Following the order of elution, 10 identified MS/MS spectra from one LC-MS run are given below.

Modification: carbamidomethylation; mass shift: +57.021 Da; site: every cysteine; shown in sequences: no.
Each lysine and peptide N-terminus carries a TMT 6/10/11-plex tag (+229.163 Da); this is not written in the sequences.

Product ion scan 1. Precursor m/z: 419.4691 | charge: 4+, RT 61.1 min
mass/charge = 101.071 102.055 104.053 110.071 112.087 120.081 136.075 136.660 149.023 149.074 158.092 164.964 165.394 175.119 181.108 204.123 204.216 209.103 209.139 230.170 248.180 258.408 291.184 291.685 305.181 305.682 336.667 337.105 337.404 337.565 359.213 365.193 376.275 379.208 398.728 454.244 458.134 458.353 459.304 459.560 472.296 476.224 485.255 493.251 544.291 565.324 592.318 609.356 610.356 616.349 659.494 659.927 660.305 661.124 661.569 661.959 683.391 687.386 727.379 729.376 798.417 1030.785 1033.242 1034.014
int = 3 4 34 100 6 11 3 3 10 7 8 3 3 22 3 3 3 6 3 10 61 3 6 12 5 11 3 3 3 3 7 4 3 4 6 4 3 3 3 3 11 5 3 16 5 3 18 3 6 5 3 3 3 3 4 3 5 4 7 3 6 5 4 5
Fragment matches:
- 175.119: y1
- 379.208: y3
- 493.251: y4
- 592.318: y5
- 729.376: y6
- 365.193: y6^2
- 158.092: y1-NH3
- 476.224: y4-NH3
- 181.108: internal AH-CO
- 209.103: internal AH
- 101.071: imm Q
- 102.055: imm E
- 104.053: imm M
- 110.071: imm H
- 112.087: imm R-NH3
- 120.081: imm F
- 230.170: intact tag
Rank 1: MQGSLEAHVNGFR
Confidence: 0.90
Error: -2.2 ppm; Explained intensity: 48%; Precursor neutral mass: 1673.847 Da; Order not fixed by the main ion series: M1-A7, G11-F12

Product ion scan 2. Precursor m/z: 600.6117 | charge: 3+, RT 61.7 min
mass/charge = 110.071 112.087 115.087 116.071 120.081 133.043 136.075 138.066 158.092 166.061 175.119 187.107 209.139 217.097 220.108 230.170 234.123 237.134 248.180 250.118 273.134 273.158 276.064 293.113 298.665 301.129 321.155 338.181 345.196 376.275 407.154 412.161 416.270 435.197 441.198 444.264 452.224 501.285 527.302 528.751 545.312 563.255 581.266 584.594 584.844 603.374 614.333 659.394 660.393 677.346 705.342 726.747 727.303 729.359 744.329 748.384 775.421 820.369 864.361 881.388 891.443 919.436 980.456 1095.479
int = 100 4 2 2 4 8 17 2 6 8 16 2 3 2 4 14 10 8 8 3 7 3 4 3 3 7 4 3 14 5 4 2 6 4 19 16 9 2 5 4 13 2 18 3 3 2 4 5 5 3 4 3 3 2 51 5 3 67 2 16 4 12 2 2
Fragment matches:
- 175.119: y1
- 338.181: y2
- 452.224: y3
- 581.266: y4
- 744.329: y5
- 881.388: y6
- 441.198: y6^2
- 980.456: y7
- 1095.479: y8
- 345.196: b1
- 444.264: b2
- 545.312: b3
- 705.342: b4
- 820.369: b5
- 919.436: b6
- 528.751: b7^2
- 158.092: y1-NH3
- 321.155: y2-NH3
- 435.197: y3-NH3
- 563.255: y4-H2O
- 727.303: y5-NH3
- 864.361: y6-NH3
- 527.302: b3-H2O
- 416.270: a2
- 677.346: a4
- 891.443: a6
- 209.139: internal VH-CO
- 237.134: internal VH
- 273.134: internal HY-CO
- 276.064: internal CD
- 293.113: internal YE
- 301.129: internal HY
- 407.154: internal YEN
- 110.071: imm H
- 112.087: imm R-NH3
- 133.043: imm C(cam)
- 136.075: imm Y
- 230.170: intact tag
Rank 1: DVTCDVHYENYR
Confidence: 0.99
Error: -0.8 ppm; Explained intensity: 83%; Precursor neutral mass: 1798.813 Da; Order not fixed by the main ion series: none

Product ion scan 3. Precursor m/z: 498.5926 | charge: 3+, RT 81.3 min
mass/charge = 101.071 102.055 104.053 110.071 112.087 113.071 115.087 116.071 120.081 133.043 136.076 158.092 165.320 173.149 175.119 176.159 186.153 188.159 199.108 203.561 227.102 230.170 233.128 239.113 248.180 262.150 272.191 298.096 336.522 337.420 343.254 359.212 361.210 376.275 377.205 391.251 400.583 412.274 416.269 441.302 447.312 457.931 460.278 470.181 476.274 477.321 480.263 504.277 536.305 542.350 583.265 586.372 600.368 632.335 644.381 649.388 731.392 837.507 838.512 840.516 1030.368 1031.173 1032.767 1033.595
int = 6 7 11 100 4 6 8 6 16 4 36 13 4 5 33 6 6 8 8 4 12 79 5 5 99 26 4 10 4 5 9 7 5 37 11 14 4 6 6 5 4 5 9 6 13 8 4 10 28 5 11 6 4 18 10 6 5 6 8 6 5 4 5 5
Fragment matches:
- 175.119: y1
- 504.277: y4
- 632.335: y6
- 377.205: b1
- 476.274: b2
- 731.392: b5
- 158.092: y1-NH3
- 412.274: b2-CH4SO
- 102.055: imm E
- 104.053: imm M
- 112.087: imm R-NH3
- 230.170: intact tag
Rank 1: M(+15.99)VPTGMGASLER
Confidence: 0.85
Error: -1.4 ppm; Explained intensity: 25%; Precursor neutral mass: 1492.756 Da; Order not fixed by the main ion series: P3-G5, G7-A8, S9-E11

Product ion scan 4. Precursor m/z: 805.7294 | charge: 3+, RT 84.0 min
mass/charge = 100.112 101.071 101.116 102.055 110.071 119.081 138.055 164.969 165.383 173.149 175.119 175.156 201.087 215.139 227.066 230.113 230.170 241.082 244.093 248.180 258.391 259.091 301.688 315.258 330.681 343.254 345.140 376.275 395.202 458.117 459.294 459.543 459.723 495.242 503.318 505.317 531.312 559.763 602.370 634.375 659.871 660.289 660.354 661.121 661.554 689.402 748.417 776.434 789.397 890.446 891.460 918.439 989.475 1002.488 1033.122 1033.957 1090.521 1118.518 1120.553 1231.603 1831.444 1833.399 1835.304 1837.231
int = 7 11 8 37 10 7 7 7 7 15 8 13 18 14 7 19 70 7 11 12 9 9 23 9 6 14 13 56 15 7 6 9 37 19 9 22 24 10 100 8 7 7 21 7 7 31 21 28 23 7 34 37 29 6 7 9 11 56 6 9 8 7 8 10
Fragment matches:
- 376.275: y1
- 505.317: y2
- 602.370: y3
- 301.688: y3^2
- 689.402: y4
- 776.434: y5
- 891.460: y6
- 1002.488: y7-NH3
- 531.312: b3-CH4SO
- 660.354: b4-CH4SO
- 789.397: b5-CH4SO
- 918.439: b6-CH4SO
- 989.475: b7-CH4SO
- 1118.518: b8-CH4SO
- 1231.603: b9-CH4SO
- 345.140: internal TQD
- 101.071: imm Q
- 102.055: imm E
- 230.170: intact tag
Rank 1: M(+15.99)FAEEEAELTQDSSPEK
Confidence: 0.90
Error: +4.1 ppm; Explained intensity: 57%; Precursor neutral mass: 2414.166 Da; Order not fixed by the main ion series: M1-Q11

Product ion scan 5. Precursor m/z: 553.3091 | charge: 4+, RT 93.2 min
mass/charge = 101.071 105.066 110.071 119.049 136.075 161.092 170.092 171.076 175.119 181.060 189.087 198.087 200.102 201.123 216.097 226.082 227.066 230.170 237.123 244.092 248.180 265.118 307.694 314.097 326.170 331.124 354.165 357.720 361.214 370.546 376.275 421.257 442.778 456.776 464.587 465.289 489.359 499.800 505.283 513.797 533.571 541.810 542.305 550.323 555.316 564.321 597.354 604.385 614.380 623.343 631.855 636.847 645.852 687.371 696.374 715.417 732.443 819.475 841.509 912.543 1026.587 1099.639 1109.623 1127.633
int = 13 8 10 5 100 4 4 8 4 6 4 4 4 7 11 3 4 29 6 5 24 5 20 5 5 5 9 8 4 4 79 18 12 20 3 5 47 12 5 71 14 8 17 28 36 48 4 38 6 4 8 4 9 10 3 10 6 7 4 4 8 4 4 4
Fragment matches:
- 376.275: y1
- 489.359: y2
- 604.385: y3
- 732.443: y4
- 819.475: y5
- 614.380: b3
- 307.694: b3^2
- 841.509: b5
- 421.257: b5^2
- 912.543: b6
- 456.776: b6^2
- 1026.587: b7
- 513.797: b7^2
- 1127.633: b8
- 564.321: b8^2
- 645.852: b9^2
- 696.374: b10^2
- 715.417: y4-NH3
- 357.720: y4-H2O^2
- 597.354: b3-NH3
- 505.283: b7-NH3^2
- 1109.623: b8-H2O
- 555.316: b8-H2O^2
- 636.847: b9-H2O^2
- 687.371: b10-H2O^2
- 1099.639: a8
- 161.092: internal TS-CO
- 171.076: internal TS-H2O
- 189.087: internal TS
- 198.087: internal NT-H2O
- 216.097: internal NT
- 237.123: internal TY-CO
- 244.092: internal QD
- 265.118: internal TY
- 331.124: internal SQD
- 101.071: imm Q
- 136.075: imm Y
- 230.170: intact tag
Rank 1: RLDINANTYTSQDLK
Confidence: 0.99
Error: -1.6 ppm; Explained intensity: 76%; Precursor neutral mass: 2209.207 Da; Order not fixed by the main ion series: R1-D3, I4-N5

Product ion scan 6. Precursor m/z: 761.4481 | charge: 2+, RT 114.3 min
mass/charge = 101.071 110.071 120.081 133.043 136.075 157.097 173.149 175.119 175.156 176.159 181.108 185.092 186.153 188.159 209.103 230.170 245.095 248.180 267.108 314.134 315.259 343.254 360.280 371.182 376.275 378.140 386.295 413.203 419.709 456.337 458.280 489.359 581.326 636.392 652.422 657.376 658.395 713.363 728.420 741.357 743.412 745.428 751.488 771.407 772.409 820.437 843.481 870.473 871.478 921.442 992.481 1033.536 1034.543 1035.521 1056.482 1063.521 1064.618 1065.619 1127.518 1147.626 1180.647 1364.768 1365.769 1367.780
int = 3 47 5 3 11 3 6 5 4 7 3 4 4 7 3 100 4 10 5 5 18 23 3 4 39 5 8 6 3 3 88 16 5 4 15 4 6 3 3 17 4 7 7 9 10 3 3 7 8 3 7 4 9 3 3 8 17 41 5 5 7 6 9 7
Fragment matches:
- 376.275: y1
- 489.359: y2
- 652.422: y3
- 751.488: y4
- 1064.618: y7
- 343.254: b1
- 458.280: b2
- 771.407: b5
- 870.473: b6
- 1033.536: b7
- 315.259: a1
- 743.412: a5
- 314.134: internal PSE
- 413.203: internal PSEV
- 136.075: imm Y
- 230.170: intact tag
Rank 1: LDPSEVYLK
Confidence: 0.99
Error: -2.6 ppm; Explained intensity: 52%; Precursor neutral mass: 1520.882 Da; Order not fixed by the main ion series: P3-E5

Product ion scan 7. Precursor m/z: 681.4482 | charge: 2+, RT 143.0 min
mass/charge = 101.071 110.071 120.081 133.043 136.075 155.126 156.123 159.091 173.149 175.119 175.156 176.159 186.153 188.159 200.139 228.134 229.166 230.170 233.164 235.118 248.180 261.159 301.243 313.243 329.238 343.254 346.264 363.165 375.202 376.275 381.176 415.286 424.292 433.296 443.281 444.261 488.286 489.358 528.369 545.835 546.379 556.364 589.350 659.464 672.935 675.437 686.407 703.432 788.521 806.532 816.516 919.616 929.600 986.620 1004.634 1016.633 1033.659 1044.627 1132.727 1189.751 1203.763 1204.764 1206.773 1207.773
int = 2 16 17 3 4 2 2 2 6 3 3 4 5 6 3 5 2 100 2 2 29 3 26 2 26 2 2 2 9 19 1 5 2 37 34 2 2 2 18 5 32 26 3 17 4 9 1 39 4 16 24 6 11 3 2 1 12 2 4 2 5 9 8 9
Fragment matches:
- 376.275: y1
- 433.296: y2
- 546.379: y3
- 659.464: y4
- 806.532: y5
- 919.616: y6
- 1033.659: y7
- 329.238: b1
- 443.281: b2
- 556.364: b3
- 703.432: b4
- 816.516: b5
- 929.600: b6
- 986.620: b7
- 1016.633: y7-NH3
- 686.407: b4-NH3
- 301.243: a1
- 415.286: a2
- 528.369: a3
- 675.437: a4
- 788.521: a5
- 672.935: prec-NH3^2
- 200.139: internal NL-CO
- 228.134: internal NL
- 233.164: internal LF-CO
- 261.159: internal LF
- 375.202: internal NLF
- 488.286: internal NLFI
- 120.081: imm F
- 230.170: intact tag
Rank 1: VNLFILGK
Confidence: 0.99
Error: -2.2 ppm; Explained intensity: 77%; Precursor neutral mass: 1360.882 Da; Order not fixed by the main ion series: none

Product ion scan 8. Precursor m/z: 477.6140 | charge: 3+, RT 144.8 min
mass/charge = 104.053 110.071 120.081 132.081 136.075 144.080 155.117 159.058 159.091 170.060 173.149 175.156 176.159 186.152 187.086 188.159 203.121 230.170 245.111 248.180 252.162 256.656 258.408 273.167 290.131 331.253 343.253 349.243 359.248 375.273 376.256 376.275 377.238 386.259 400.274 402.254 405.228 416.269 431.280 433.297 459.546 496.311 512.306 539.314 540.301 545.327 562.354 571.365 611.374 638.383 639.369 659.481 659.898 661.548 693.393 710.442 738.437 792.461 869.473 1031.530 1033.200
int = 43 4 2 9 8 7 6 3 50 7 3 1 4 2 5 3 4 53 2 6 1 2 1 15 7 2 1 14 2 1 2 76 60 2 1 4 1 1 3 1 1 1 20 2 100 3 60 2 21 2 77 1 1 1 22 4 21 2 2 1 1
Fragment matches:
- 376.275: y1
- 562.354: y2
- 693.393: y3
- 792.461: y4
- 377.238: b1
- 540.301: b2
- 639.369: b3
- 738.437: b4
- 869.473: b5
- 359.248: y1-NH3
- 545.327: y2-NH3
- 273.167: y2-NH3^2
- 349.243: a1
- 512.306: a2
- 611.374: a3
- 710.442: a4
- 104.053: imm M
- 120.081: imm F
- 136.075: imm Y
- 159.091: imm W
- 230.170: intact tag
Rank 1: FYVVMWK
Confidence: 0.99
Error: +0.3 ppm; Explained intensity: 85%; Precursor neutral mass: 1429.820 Da; Order not fixed by the main ion series: none

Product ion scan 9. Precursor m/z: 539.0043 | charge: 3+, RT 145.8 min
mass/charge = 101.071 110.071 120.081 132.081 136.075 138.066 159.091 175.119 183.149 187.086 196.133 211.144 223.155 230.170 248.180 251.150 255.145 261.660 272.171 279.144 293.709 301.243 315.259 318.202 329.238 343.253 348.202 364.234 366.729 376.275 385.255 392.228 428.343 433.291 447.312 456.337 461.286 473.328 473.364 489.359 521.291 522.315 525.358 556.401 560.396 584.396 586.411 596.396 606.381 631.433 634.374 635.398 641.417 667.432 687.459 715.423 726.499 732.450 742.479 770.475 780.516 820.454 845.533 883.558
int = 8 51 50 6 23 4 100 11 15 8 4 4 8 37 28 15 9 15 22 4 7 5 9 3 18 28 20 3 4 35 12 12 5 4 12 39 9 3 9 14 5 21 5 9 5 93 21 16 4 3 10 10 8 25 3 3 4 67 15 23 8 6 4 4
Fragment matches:
- 175.119: y1
- 272.171: y2
- 385.255: y3
- 522.315: y4
- 261.660: y4^2
- 635.398: y5
- 318.202: y5^2
- 732.450: y6
- 366.729: y6^2
- 845.533: y7
- 343.253: b1
- 456.337: b2
- 584.396: b3
- 770.475: b4
- 883.558: b5
- 255.145: y2-NH3
- 715.423: y6-NH3
- 315.259: a1
- 428.343: a2
- 556.401: a3
- 742.479: a4
- 183.149: internal LP-CO
- 211.144: internal LP
- 223.155: internal LH-CO
- 251.150: internal LH
- 348.202: internal PLH
- 364.234: internal LHL
- 461.286: internal LPLH
- 101.071: imm Q
- 110.071: imm H
- 159.091: imm W
- 230.170: intact tag
Rank 1: LIQWLPLHLPR
Confidence: 0.99
Error: -3.8 ppm; Explained intensity: 65%; Precursor neutral mass: 1613.991 Da; Order not fixed by the main ion series: none
Likely also present: FSGLWYAIAK/3 at m/z 538.65, with y1 376.275, y2 447.312, b3 521.291, y3 560.396, y4 631.433, b4 634.374, b5 820.454

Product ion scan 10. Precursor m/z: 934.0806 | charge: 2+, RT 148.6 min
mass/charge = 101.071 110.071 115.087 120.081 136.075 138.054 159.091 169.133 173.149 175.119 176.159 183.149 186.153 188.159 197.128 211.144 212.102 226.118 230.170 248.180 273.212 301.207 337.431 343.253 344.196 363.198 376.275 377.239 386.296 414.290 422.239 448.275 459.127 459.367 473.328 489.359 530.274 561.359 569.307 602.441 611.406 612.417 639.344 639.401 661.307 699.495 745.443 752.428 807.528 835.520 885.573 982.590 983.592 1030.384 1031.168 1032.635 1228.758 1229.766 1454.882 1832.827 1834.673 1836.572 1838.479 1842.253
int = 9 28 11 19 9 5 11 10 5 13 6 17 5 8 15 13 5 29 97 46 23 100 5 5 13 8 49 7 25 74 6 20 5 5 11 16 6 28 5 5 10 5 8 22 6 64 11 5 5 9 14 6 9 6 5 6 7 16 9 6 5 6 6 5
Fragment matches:
- 376.275: y1
- 489.359: y2
- 602.441: y3
- 699.495: y4
- 885.573: y5
- 1032.635: y6
- 1228.758: y8
- 301.207: b1
- 414.290: b2
- 639.401: b4
- 835.520: b6
- 982.590: b7
- 273.212: a1
- 386.296: a2
- 611.406: a4
- 807.528: a6
- 169.133: internal PV-CO
- 183.149: internal LP-CO
- 197.128: internal PV
- 211.144: internal LP
- 226.118: internal PQ
- 344.196: internal PVF
- 422.239: internal PQPV
- 530.274: internal PVFW
- 569.307: internal PQPVF
- 101.071: imm Q
- 120.081: imm F
- 159.091: imm W
- 230.170: intact tag
Rank 1: ALPQPVFWPLLK
Confidence: 0.99
Error: -3.8 ppm; Explained intensity: 67%; Precursor neutral mass: 1866.147 Da; Order not fixed by the main ion series: P3-Q4, P5-V6

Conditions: Source species: Mus musculus. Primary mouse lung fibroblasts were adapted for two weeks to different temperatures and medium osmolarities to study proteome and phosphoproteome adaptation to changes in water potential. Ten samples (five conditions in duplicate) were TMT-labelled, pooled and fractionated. Conditions of this sample: material: primary lung fibroblasts; tmt channels: control, hypoosmotic, hyperosmotic, low temperature, high temperature (duplicates) mixed in one run. Proteolysis: trypsin. Mass spectrometer Q Exactive, fragmentation HCD.